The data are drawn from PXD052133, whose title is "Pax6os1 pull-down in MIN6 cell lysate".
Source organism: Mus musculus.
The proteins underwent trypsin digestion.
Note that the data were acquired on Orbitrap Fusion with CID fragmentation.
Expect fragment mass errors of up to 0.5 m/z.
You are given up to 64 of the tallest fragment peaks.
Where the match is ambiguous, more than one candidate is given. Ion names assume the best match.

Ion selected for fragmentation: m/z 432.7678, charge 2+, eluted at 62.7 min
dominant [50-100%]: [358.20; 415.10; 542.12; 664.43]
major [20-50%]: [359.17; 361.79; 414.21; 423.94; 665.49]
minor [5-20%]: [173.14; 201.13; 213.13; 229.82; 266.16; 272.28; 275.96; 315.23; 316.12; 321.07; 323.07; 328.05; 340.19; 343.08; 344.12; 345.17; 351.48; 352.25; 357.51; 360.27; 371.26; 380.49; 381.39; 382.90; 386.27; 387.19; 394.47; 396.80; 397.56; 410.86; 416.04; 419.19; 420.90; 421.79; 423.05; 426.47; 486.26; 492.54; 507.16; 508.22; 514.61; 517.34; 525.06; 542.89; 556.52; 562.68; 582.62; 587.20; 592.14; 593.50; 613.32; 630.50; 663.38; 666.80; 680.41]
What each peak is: [(593.50, "y5"), (664.43, "y6 +A"), (201.13, "b2 +SI"), (272.28, "b3 +A"), (613.32, "b6 +ELV"), (173.14, "a2"), (423.94, "precursor-H2O²⁺"), (665.49, "y6 iso1")]
Top candidate: SIAELVPK[Label:13C(6)15N(2)]
Chance of being right: 0.55